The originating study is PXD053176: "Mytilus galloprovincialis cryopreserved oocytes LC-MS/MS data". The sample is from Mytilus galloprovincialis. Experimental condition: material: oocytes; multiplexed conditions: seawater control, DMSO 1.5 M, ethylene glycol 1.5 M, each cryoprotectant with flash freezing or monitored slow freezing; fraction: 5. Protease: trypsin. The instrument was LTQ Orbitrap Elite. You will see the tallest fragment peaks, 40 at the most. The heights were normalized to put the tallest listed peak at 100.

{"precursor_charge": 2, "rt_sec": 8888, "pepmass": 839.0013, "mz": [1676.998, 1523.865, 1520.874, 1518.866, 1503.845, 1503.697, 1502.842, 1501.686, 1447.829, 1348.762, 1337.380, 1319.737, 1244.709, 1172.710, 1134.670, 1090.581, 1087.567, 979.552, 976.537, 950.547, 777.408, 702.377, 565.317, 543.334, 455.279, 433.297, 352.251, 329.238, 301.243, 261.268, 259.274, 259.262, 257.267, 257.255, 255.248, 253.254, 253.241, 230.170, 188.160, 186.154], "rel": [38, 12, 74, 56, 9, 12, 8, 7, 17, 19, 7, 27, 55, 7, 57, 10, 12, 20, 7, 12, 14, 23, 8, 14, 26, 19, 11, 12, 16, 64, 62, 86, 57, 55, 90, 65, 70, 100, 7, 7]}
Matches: unassigned
Observed mass: 1675.988 Da